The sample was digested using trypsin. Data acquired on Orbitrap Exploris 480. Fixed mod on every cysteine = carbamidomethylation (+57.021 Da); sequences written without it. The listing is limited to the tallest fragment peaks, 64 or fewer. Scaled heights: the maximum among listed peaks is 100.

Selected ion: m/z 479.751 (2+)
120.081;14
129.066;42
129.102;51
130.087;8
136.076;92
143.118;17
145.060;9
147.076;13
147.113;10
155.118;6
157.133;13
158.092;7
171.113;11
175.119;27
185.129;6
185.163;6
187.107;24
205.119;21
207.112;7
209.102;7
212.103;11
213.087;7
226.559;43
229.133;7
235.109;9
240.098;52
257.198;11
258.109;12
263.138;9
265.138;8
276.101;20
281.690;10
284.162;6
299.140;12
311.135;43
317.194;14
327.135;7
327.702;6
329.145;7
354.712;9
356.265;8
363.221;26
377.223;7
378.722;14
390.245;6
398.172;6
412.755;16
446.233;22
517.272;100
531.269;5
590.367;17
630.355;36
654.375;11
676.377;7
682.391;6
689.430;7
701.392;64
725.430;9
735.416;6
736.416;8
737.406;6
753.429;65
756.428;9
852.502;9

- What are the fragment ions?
  175.119 = y1 +R | 317.194 = y3 +AA | 446.233 = y4 +E | 517.272 = y5 +A | 630.355 = y6 +I | 701.392 = y7 +A | 258.109 = b2 +EQ | 329.145 = b3 +A | 158.092 = y1-NH3 | 229.133 = y2-NH3 | 240.098 = b2-H2O | 311.135 = b3-H2O

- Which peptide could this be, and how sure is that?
  EQAIAEAAR, 0.99

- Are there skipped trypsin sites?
  None present.

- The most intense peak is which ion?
  The peak at m/z 517.272 comes from y5, that is, the last 5 residues (AEAAR), charge 1+.

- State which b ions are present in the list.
  b2 and b3.